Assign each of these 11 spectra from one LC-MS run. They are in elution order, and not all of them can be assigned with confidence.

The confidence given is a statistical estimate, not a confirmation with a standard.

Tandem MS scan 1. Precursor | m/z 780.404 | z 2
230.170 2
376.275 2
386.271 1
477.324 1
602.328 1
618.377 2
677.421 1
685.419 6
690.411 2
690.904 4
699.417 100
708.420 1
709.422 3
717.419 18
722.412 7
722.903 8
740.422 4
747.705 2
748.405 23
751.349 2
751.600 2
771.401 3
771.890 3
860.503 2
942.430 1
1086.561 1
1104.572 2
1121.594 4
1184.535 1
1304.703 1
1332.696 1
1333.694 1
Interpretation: [+229.1629]-RM[+15.9949]S[+79.9663]LEQNK[+229.1629]
How sure: 90%
Modifications: a TMT 6/10/11-plex tag on the N-terminus, oxidation on M2, phosphorylation on S3 and a TMT 6/10/11-plex tag on K8
Calculated monoisotopic mass: 1558.7944 Da
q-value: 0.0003
From protein: Uncharacterized protein (PF3D7_1206300, A0A143ZZM5)
Species: Plasmodium falciparum
Peaks accounted for:
| m/z | ion |
|---|---|
| 230.17 | cleaved tag |
| 376.28 | y1 |
| 386.27 | b1 |
| 602.33 | b3-H3PO4 |
| 618.38 | y3 |
| 748.41 | prec-CH4SO++ |
| 771.40 | prec-H2O++ |
| 771.89 | prec-NH3++ |
| 860.50 | y5 |
| 942.43 | b5 |
| 1086.56 | b7-H3PO4 |
| 1184.54 | b7 |

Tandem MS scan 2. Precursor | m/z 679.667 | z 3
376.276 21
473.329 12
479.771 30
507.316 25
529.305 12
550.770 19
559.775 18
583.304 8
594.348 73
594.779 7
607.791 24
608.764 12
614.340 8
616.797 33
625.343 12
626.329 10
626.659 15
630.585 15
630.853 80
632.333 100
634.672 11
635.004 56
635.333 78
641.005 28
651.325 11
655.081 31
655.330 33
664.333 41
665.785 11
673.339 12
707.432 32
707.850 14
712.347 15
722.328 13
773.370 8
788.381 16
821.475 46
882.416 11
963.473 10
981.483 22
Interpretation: [+229.1629]-SHEETS[+79.9663]VHNLSMK[+229.1629]
How sure: 70%
Close rivals: [+229.1629]-SHEET[+79.9663]SVHNLSMK[+229.1629], 30%
The site of the modification is ambiguous.
From protein: Uncharacterized protein (PF3D7_1014900, Q8IJP6)
Species: Plasmodium falciparum
Peaks accounted for for the first candidate:
| m/z | ion |
|---|---|
| 376.28 | y1 |
| 479.77 | y6++ |
| 507.32 | y2 |
| 529.31 | y7++ |
| 559.78 | b8-H3PO4++ |
| 583.30 | b3 |
| 594.35 | y3 |
| 608.76 | b8++ |
| 614.34 | y9-H3PO4++ |
| 616.80 | b9-H3PO4++ |
| 665.79 | b9++ |
| 673.34 | b10-H3PO4++ |
| 707.43 | y4 |
| 712.35 | b4 |
| 722.33 | b10++ |
| 821.48 | y5 |
| 882.42 | b6-H3PO4 |
| 981.48 | b7-H3PO4 |

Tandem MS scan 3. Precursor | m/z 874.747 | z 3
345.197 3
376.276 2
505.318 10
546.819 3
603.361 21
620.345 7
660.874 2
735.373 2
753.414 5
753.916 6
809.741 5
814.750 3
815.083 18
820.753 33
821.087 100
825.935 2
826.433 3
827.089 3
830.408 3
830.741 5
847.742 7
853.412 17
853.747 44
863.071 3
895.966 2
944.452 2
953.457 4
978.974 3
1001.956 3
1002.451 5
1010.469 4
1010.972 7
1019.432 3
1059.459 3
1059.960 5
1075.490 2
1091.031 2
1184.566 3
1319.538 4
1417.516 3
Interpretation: [+229.1629]-DM[+15.9949]NETNS[+79.9663]NADIK[+229.1629]DDEK[+229.1629]
How sure: 60%
Close rivals: [+229.1629]-DM[+15.9949]NET[+79.9663]NSNADIK[+229.1629]DDEK[+229.1629], 40%
The site of the modification is ambiguous.
Peaks accounted for for the first candidate:
| m/z | ion |
|---|---|
| 345.20 | b1 |
| 376.28 | y1 |
| 505.32 | y2 |
| 546.82 | y5++ |
| 603.36 | y6++ |
| 620.35 | y3 |
| 660.87 | y7++ |
| 735.37 | y4 |
| 753.41 | y9++ |
| 753.92 | y9++ isotope |
| 853.41 | prec-CH4SO+++ |
| 853.75 | prec-CH4SO+++ isotope |
| 944.45 | y12++ |
| 1010.47 | b14-H3PO4++ |
| 1010.97 | b14-H3PO4++ isotope |
| 1019.43 | b7-H3PO4 |
| 1059.46 | b14++ |
| 1059.96 | b14++ isotope |
| 1319.54 | b10-H3PO4 |
| 1417.52 | b10 |

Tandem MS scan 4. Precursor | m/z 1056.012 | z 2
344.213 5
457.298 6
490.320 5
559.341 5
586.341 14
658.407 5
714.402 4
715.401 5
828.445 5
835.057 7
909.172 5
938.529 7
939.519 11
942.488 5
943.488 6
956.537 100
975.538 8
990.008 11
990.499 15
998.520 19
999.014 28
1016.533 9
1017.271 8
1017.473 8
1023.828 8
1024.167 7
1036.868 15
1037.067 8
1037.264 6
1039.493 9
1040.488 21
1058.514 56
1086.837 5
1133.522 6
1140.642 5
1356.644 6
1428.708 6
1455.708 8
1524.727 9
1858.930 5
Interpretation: [+229.1629]-NLEQNNDPSNVS[+79.9663]NK[+229.1629]
How sure: 95%
Modifications: a TMT 6/10/11-plex tag on the N-terminus, phosphorylation on S12 and a TMT 6/10/11-plex tag on K14
Calculated monoisotopic mass: 2110.0098 Da
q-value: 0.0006
From protein: Kelch domain-containing protein, putative (PF3D7_1205400, Q8I5Z1)
Species: Plasmodium falciparum
Peaks accounted for:
| m/z | ion |
|---|---|
| 344.21 | b1 |
| 457.30 | b2 |
| 490.32 | y2 |
| 559.34 | y3-H3PO4 |
| 586.34 | b3 |
| 658.41 | y4-H3PO4 |
| 714.40 | b4 |
| 828.45 | b5 |
| 942.49 | b6 |
| 943.49 | b6 isotope |
| 956.54 | y7-H3PO4 |
| 1039.49 | b7-H2O |
| 1040.49 | b7-NH3 |

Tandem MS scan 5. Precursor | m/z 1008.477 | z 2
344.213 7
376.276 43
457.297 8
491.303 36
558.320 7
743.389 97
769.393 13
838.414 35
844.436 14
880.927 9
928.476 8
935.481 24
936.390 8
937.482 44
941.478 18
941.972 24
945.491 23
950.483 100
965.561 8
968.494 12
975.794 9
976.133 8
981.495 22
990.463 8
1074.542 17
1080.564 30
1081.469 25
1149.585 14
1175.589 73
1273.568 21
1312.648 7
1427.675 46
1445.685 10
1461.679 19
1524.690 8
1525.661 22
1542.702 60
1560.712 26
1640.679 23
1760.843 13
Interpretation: [+229.1629]-NIGNDTHVS[+79.9663]YDDK[+229.1629]
How sure: 99%
Modifications: a TMT 6/10/11-plex tag on the N-terminus, phosphorylation on S9 and a TMT 6/10/11-plex tag on K13
Calculated monoisotopic mass: 2014.9403 Da
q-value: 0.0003
From protein: Chromatin remodeling protein (PF3D7_1104200, Q8IIW0)
Species: Plasmodium falciparum
Peaks accounted for:
| m/z | ion |
|---|---|
| 344.21 | b1 |
| 376.28 | y1 |
| 457.30 | b2 |
| 491.30 | y2 |
| 743.39 | b5 |
| 769.39 | y4 |
| 838.41 | y5-H3PO4 |
| 844.44 | b6 |
| 936.39 | y5 |
| 937.48 | y6-H3PO4 |
| 981.50 | b7 |
| 1074.54 | y7-H3PO4 |
| 1080.56 | b8 |
| 1149.59 | b9-H3PO4 |
| 1175.59 | y8-H3PO4 |
| 1273.57 | y8 |
| 1312.65 | b10-H3PO4 |
| 1427.68 | b11-H3PO4 |
| 1461.68 | y11-H3PO4 |
| 1525.66 | b11 |
| 1542.70 | b12-H3PO4 |
| 1640.68 | b12 |

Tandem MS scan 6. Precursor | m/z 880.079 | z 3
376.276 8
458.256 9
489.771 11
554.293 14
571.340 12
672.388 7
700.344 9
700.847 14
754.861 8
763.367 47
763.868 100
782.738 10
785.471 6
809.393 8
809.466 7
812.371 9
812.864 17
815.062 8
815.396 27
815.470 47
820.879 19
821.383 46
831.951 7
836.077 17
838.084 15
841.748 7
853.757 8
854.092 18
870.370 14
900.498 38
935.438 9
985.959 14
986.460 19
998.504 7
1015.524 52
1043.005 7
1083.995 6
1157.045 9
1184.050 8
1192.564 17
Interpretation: [+229.1629]-NNITLDDGS[+79.9663]YEEQSC[+57.0215]ARK[+229.1629]
How sure: 98%
Modifications: a TMT 6/10/11-plex tag on the N-terminus, phosphorylation on S9, carbamidomethylation on C15 and a TMT 6/10/11-plex tag on K18
Calculated monoisotopic mass: 2637.2148 Da
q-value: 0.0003
From protein: Vacuolar protein sorting-associated protein 9, putative (PF3D7_0815800, Q8IAZ5)
Species: Plasmodium falciparum
Peaks accounted for:
| m/z | ion |
|---|---|
| 376.28 | y1 |
| 458.26 | b2 |
| 489.77 | y6++ |
| 554.29 | y7++ |
| 571.34 | b3 |
| 672.39 | b4 |
| 700.34 | y9++ |
| 700.85 | y9++ isotope |
| 763.37 | y11-H3PO4++ |
| 785.47 | b5 |
| 820.88 | y12-H3PO4++ |
| 900.50 | b6 |
| 998.50 | b7-NH3 |
| 1015.52 | b7 |

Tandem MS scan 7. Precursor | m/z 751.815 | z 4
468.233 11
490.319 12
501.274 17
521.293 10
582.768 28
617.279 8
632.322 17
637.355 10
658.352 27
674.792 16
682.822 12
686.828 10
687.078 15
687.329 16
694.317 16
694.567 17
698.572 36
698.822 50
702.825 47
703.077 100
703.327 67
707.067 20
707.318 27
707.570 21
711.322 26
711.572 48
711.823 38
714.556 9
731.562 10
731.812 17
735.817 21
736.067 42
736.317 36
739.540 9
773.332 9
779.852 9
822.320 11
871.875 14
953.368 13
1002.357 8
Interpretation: [+229.1629]-YQHYNNDS[+79.9663]DNT[+79.9663]FDLNHM[+15.9949]NK[+229.1629]
How sure: 99%
Modifications: a TMT 6/10/11-plex tag on the N-terminus, phosphorylation on S8, phosphorylation on T11, oxidation on M17 and a TMT 6/10/11-plex tag on K19
Calculated monoisotopic mass: 3003.2302 Da
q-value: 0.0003
From protein: Uncharacterized protein (PF3D7_1138700, Q8IHX8)
Species: Plasmodium falciparum
Peaks accounted for:
| m/z | ion |
|---|---|
| 468.23 | b5++ |
| 490.32 | y2 |
| 501.27 | y6++ |
| 521.29 | b2 |
| 582.77 | b7++ |
| 617.28 | b8-H3PO4++ |
| 632.32 | y8++ |
| 637.36 | y3 |
| 658.35 | b3 |
| 674.79 | b9-H3PO4++ |
| 731.81 | b10-H3PO4++ |
| 735.82 | prec-CH4SO++++ |
| 736.07 | prec-CH4SO++++ isotope |
| 736.32 | prec-CH4SO++++ 2nd isotope |
| 779.85 | y10++ |
| 822.32 | b11-H3PO4++ |
| 871.88 | y12-H3PO4++ |
| 953.37 | b13-H3PO4++ |
| 1002.36 | b13++ |

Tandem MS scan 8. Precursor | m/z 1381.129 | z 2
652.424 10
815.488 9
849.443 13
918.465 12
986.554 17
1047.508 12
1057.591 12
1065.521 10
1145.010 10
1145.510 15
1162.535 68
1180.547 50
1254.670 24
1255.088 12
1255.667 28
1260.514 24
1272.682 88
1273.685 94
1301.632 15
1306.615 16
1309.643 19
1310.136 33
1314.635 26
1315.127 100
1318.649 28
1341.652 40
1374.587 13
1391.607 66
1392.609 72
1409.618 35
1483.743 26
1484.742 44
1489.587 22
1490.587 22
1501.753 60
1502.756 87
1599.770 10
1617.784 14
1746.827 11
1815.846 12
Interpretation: [+229.1629]-REGYNS[+79.9663]EDNDNTAGNYYLK[+229.1629]
How sure: 95%
Modifications: a TMT 6/10/11-plex tag on the N-terminus, phosphorylation on S6 and a TMT 6/10/11-plex tag on K19
Calculated monoisotopic mass: 2760.2434 Da
From protein: Polyadenylate-binding protein-interacting protein 1, putative (PF3D7_1107300, Q8IIS9)
Species: Plasmodium falciparum
Peaks accounted for:
| m/z | ion |
|---|---|
| 652.42 | y3 |
| 815.49 | y4 |
| 849.44 | b5 |
| 918.47 | b6-H3PO4 |
| 986.55 | y6 |
| 1047.51 | b7-H3PO4 |
| 1057.59 | y7 |
| 1162.54 | b8-H3PO4 |
| 1254.67 | y9-H2O |
| 1255.67 | y9-H2O isotope |
| 1260.51 | b8 |
| 1272.68 | y9 |
| 1273.69 | y9 isotope |
| 1391.61 | b10-H3PO4 |
| 1392.61 | b10-H3PO4 isotope |
| 1483.74 | y11-H2O |
| 1484.74 | y11-H2O isotope |
| 1489.59 | b10 |
| 1490.59 | b10 isotope |
| 1501.75 | y11 |
| 1502.76 | y11 isotope |

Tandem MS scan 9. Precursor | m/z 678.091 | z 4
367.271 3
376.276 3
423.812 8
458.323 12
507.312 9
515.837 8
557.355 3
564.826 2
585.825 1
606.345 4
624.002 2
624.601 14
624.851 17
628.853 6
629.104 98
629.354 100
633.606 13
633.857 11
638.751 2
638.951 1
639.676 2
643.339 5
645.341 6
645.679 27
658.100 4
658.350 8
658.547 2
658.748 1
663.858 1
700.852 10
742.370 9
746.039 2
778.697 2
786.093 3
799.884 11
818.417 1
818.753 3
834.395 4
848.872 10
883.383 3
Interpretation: [+229.1629]-NENNSLLRDDT[+79.9663]DS[+79.9663]LK[+229.1629]K[+229.1629]
How sure: 99%
Modifications: a TMT 6/10/11-plex tag on the N-terminus, phosphorylation on T11, phosphorylation on S13, a TMT 6/10/11-plex tag on K15 and a TMT 6/10/11-plex tag on K16
Calculated monoisotopic mass: 2708.3392 Da
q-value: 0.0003
From protein: Uncharacterized protein (PF3D7_1114500, Q8IIL7)
Species: Plasmodium falciparum
Peaks accounted for:
| m/z | ion |
|---|---|
| 367.27 | y2++ |
| 376.28 | y1 |
| 423.81 | y3++ |
| 458.32 | y4-H3PO4++ |
| 507.31 | y4++ |
| 515.84 | y5-H3PO4++ |
| 564.83 | y5++ |
| 585.83 | b8++ |
| 606.35 | y6-H3PO4++ |
| 643.34 | b9++ |
| 663.86 | y7-H3PO4++ |
| 700.85 | b10++ |
| 742.37 | b11-H3PO4++ |
| 778.70 | b15+++ |
| 799.88 | b12-H3PO4++ |
| 848.87 | b12++ |
| 883.38 | b13-H3PO4++ |

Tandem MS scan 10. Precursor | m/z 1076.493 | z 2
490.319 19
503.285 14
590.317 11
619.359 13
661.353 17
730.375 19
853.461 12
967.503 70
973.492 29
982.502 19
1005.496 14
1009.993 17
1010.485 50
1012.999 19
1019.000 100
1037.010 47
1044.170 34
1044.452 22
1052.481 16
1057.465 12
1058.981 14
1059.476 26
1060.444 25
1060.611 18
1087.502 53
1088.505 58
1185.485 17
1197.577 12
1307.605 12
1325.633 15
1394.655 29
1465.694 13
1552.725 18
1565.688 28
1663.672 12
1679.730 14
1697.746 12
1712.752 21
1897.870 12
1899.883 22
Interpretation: [+229.1629]-LC[+57.0215]SAS[+79.9663]QNDNSFENK[+229.1629]
How sure: 99%
Modifications: a TMT 6/10/11-plex tag on the N-terminus, carbamidomethylation on C2, phosphorylation on S5 and a TMT 6/10/11-plex tag on K14
Calculated monoisotopic mass: 2150.9709 Da
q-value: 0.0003
From protein: Phosphoglycerate mutase, putative (PF3D7_0310300, C0H469)
Species: Plasmodium falciparum
Peaks accounted for:
| m/z | ion |
|---|---|
| 490.32 | y2 |
| 503.29 | b2 |
| 590.32 | b3 |
| 619.36 | y3 |
| 661.35 | b4 |
| 730.38 | b5-H3PO4 |
| 853.46 | y5 |
| 967.50 | y6 |
| 1087.50 | b8-H3PO4 |
| 1088.51 | b8-H3PO4 isotope |
| 1185.49 | b8 |
| 1307.61 | y9-NH3 |

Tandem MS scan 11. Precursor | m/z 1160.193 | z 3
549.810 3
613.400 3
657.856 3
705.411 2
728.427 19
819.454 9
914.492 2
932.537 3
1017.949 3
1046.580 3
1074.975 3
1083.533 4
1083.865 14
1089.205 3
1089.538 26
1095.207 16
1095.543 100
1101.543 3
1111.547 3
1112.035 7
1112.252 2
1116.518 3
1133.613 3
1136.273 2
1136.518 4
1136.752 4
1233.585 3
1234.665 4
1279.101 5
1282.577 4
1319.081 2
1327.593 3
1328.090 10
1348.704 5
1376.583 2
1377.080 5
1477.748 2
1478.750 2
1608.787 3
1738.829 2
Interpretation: [+229.1629]-NLRNGELAS[+79.9663]FS[+79.9663]YEMENTSNINNNTK[+229.1629]
How sure: 75%
Close rivals: [+229.1629]-NLRNGELASFS[+79.9663]Y[+79.9663]EMENTSNINNNTK[+229.1629], 10%; [+229.1629]-NLRNGELAS[+79.9663]FSY[+79.9663]EMENTSNINNNTK[+229.1629], 5%
The site of the modification is ambiguous.
From protein: Phospholipid-transporting ATPase, putative (PF3D7_1223400, Q8I5I3)
Species: Plasmodium falciparum
Peaks accounted for for the first candidate:
| m/z | ion |
|---|---|
| 613.40 | b3 |
| 705.41 | y4 |
| 819.45 | y5 |
| 932.54 | y6 |
| 1046.58 | y7 |
| 1133.61 | y8 |
| 1234.67 | y9 |
| 1327.59 | y21-H3PO4++ |
| 1348.70 | y10 |
| 1376.58 | y21++ |
| 1377.08 | y21++ isotope |
| 1477.75 | y11 |
| 1478.75 | y11 isotope |
| 1608.79 | y12 |

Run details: Sample species: Plasmodium falciparum 3D7. Conditions of this sample: strain: 3D7 DiCre PP7-HA:loxP; material: schizonts (saponin-lysed parasite pellet); medium: RPMI 1640 with Albumax II in human erythrocytes; extract: SMOAC phosphopeptide enrichment, basic reversed-phase fractionation; tmt channels: vehicle (DMSO) vs rapamycin-induced PP7 disruption, 5 each; fraction: fraction 4. The proteins were cleaved with trypsin. The peptide ions were fragmented by CID; the mass spectrometer was Orbitrap Eclipse.